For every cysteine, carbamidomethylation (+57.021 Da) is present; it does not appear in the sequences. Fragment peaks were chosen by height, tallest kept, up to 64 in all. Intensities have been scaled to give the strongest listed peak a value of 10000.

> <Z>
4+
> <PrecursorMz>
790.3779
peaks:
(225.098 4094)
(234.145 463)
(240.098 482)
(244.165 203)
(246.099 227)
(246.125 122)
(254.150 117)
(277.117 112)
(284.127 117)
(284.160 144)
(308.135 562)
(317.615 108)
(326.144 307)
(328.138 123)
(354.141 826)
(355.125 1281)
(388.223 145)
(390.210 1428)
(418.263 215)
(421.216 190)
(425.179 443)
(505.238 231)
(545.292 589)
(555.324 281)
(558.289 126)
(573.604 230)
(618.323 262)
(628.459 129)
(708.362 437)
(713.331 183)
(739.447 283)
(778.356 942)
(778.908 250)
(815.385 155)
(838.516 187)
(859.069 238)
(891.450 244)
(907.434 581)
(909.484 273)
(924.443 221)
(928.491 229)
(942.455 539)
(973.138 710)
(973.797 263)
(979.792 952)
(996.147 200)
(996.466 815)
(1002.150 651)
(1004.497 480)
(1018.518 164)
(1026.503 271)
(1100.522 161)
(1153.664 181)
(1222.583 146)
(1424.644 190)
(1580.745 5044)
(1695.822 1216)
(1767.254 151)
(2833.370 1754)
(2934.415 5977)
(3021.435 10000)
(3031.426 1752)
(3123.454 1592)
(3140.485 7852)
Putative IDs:
1. HSTIFENLANKADRDQYELLCLDNTR, carrying a sodium ion in place of a proton (+21.982 Da) at an undetermined site, probability 0.40
Peak annotations: y3 at 390.210 | y4 at 505.238 | y5 at 618.323 | y6 at 778.356 | y7 at 891.450 | y13 at 1695.822 | y20^2 at 1222.583 | y20^3 at 815.385 | y22^3 at 907.434 | y23 at 2833.370 | y24 at 2934.415 | y25 at 3021.435 | b2 at 225.098 | b3 at 326.144 | b8 at 942.455 | y9-H2O^2 at 558.289 | y18-NH3^2 at 1100.522 | b3-H2O at 308.135 | b4-H2O at 421.216 | b8-H2O at 924.443 | b9-NH3 at 996.466 | internal FE at 277.117

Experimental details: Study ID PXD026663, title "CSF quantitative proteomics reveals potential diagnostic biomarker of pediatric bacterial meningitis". Derived from Homo sapiens. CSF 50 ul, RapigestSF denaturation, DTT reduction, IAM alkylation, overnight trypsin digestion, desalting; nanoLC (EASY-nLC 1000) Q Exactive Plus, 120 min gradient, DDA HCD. Sample conditions: material: cerebrospinal fluid. Digestion enzyme: trypsin. Fragment peaks have been charge-reduced to 1+ wherever their charge could be determined.